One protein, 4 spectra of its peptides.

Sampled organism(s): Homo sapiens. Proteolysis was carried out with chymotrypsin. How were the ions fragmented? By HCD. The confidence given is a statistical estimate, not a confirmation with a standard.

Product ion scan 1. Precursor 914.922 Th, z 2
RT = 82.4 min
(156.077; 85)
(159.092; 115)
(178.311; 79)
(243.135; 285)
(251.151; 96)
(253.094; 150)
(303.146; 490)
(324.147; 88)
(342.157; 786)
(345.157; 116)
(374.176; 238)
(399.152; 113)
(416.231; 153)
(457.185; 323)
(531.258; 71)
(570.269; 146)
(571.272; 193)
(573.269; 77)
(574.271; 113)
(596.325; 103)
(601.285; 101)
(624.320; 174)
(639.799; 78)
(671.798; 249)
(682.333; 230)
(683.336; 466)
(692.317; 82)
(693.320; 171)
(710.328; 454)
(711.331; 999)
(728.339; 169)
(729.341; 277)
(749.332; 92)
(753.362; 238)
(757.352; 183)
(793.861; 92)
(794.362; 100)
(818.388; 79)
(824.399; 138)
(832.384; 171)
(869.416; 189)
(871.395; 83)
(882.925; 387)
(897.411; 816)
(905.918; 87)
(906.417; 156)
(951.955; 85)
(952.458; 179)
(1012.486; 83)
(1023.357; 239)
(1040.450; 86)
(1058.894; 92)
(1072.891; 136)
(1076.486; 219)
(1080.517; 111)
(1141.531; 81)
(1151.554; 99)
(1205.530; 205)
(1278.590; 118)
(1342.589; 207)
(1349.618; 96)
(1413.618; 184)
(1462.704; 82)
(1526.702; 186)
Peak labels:
303.146 y(2)
416.231 y(3)
531.258 y(4)
749.332 y(6)
1076.486 y(9)
1205.530 y(10)
1342.589 y(11)
671.798 y(11)++
728.339 y(12)++
793.861 y(13)++
243.135 b(2)
374.176 b(3)
624.320 b(5)
753.362 b(6)
824.399 b(7)
952.458 b(8)
1080.517 b(9)
1151.554 b(10)
1413.618 b(12)
1526.702 b(13)
832.384 b(14)++
1012.486 y(9)-CH4SO
1141.531 y(10)-CH4SO
1278.590 y(11)-CH4SO
639.799 y(11)-CH4SO++
1349.618 b(12)-CH4SO
1462.704 b(13)-CH4SO
596.325 a(5)
882.925 prec-CH4SO++
905.918 prec-H2O++
906.417 prec-NH3++
794.362 y(13)++ isotope
Sequence: LEMIHEAQQAM[+15.9949]DIHF
Confidence: secure, 99%

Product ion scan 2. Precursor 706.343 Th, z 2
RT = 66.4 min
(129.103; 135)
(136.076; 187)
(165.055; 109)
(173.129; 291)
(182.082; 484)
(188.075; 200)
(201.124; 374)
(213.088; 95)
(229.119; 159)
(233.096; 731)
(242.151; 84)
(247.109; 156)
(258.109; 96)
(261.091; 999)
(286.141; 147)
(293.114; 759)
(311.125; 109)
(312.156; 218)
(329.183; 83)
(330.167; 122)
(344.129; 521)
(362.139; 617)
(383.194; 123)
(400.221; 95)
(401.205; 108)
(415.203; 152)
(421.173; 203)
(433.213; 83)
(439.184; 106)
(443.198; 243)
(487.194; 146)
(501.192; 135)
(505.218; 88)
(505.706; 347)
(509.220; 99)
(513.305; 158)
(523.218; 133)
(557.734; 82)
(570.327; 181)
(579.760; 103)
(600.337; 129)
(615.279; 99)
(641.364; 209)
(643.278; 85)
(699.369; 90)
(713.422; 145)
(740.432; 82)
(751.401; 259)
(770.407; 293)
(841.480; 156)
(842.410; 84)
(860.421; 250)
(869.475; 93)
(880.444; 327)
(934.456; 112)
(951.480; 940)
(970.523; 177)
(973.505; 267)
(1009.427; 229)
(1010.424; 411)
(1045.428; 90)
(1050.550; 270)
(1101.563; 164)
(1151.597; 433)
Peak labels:
182.082 y(1)
311.125 y(2)
439.184 y(3)
751.401 y(6)
880.444 y(7)
951.480 y(8)
1050.550 y(9)
1151.597 y(10)
261.091 b(2)
362.139 b(3)
860.421 b(8)
973.505 b(9)
1101.563 b(10)
293.114 y(2)-H2O
421.173 y(3)-H2O
934.456 y(8)-NH3
344.129 b(3)-H2O
443.198 b(4)-H2O
643.278 b(6)-H2O
842.410 b(8)-H2O
233.096 a(2)
173.129 int(TV-CO)
201.124 int(TV)
242.151 int(LQ)
258.109 int(QE)
312.156 int(ETV-H2O)
329.183 int(AEK)
330.167 int(ETV)
400.221 int(AEKA)
401.205 int(ETVA)
136.076 imm(Y)
Sequence: METVAEKALQEY
Confidence: secure, 99%

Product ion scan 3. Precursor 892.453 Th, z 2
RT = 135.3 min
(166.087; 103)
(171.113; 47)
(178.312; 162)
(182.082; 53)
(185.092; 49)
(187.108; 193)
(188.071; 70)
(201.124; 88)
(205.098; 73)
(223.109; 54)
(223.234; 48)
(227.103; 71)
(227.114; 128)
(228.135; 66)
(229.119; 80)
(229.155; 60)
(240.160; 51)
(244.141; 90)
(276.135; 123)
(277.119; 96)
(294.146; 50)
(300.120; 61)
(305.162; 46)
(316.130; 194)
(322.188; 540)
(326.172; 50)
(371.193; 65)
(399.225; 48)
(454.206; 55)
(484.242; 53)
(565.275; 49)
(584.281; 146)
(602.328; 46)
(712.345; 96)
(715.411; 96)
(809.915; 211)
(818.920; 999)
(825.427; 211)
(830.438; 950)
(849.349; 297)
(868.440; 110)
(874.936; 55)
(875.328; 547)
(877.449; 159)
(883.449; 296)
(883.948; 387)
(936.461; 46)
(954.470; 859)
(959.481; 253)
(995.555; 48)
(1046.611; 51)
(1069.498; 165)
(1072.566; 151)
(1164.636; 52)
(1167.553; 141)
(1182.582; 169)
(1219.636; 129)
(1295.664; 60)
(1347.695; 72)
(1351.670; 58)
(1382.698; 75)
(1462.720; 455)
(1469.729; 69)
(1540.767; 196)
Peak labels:
166.087 y(1)
322.188 y(2)
565.275 y(4)
712.345 y(5)
825.427 y(6)
954.470 y(7)
1069.498 y(8)
1182.582 y(9)
1295.664 y(10)
1382.698 y(11)
1469.729 y(12)
1540.767 y(13)
244.141 b(2)
602.328 b(6)
715.411 b(7)
830.438 b(8)
959.481 b(9)
1072.566 b(10)
1219.636 b(11)
1347.695 b(12)
1462.720 b(13)
809.915 b(14)++
305.162 y(2)-NH3
936.461 y(7)-H2O
227.114 b(2)-NH3
883.449 prec-H2O++
883.948 prec-NH3++
201.124 int(SI)
229.119 int(ID)
276.135 int(FQ)
Sequence: SRASSIIDELFQDRF
Confidence: secure, 99%

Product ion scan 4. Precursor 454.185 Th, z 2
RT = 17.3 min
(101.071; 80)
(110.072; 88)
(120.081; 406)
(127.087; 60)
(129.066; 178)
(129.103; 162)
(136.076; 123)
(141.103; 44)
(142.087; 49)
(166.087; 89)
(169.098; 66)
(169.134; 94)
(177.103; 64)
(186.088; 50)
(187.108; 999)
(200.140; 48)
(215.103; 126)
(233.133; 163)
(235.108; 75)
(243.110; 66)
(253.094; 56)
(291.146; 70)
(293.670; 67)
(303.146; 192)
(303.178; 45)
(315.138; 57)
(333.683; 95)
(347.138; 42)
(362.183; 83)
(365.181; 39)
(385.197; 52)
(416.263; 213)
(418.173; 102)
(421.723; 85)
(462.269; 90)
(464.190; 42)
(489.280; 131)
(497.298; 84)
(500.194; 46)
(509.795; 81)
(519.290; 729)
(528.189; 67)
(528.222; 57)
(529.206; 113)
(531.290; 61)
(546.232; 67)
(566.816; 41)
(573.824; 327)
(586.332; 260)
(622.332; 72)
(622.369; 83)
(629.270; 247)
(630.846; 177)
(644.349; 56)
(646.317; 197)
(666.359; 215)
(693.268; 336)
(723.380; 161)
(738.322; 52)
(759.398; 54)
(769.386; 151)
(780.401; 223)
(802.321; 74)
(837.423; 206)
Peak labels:
166.087 y(1)
303.146 y(2)
418.173 y(3)
546.232 y(4)
693.268 y(5)
347.138 y(5)++
215.103 b(2)
528.222 y(4)-H2O
529.206 y(4)-NH3
629.270 y(5)-CH4SO
315.138 y(5)-CH4SO++
187.108 a(2)
528.189 int(M[+15.9949]QDH)
101.071 imm(Q)
110.072 imm(H)
120.081 imm(F)
Sequence: DVM[+15.9949]QDHF
Confidence: secure, 99%

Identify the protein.
Clusterin (CLU, P10909).

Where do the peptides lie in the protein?
DVMQDHF (174-180), SRASSIIDELFQDRF (181-195), LEMIHEAQQAMDIHF (248-262), METVAEKALQEY (431-442).

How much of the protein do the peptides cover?
Coverage 11% (49/449 residues).